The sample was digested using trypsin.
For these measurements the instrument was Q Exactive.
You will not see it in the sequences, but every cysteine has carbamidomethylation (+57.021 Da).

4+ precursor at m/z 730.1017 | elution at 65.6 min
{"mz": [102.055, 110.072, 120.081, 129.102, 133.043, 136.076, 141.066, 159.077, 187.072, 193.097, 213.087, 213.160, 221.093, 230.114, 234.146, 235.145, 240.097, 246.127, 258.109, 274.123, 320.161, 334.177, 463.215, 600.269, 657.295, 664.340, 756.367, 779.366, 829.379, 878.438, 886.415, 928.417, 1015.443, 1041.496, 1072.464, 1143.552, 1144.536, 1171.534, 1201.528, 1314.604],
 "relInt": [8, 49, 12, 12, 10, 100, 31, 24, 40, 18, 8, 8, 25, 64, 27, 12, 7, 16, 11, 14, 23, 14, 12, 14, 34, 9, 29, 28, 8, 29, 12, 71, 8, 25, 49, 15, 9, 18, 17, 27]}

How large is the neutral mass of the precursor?
2916.378 Da, calculated as (m/z − 1.00728) × 4.

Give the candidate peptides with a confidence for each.
#1 ADASIDRNGDGVLGYVLCIGDVGHNDSK | 0.99

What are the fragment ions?
234.146: y2 +SK
463.215: y4 +ND
600.269: y5 +H
657.295: y6 +G
756.367: y7 +V
928.417: y9 +GD
1041.496: y10 +I
1201.528: y11 +C
1314.604: y12 +L
187.072: b2 +AD
258.109: b3 +A
1015.443: b10
1072.464: b11 +G
1171.534: b12 +V
129.102: y1-H2O
240.097: b3-H2O
159.077: a2
230.114: a3
193.097: internal GY-CO
213.160: internal VL
221.093: internal GY
246.127: internal LC-CO
274.123: internal LC
320.161: internal GYV
334.177: internal LGY
110.072: H immonium
133.043: C(cam) immonium
136.076: Y immonium

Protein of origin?
Glucose/galactose-binding lipoprotein (HMPREF9195_01199, A0AA87NS62, Treponema medium), residues 91 to 118.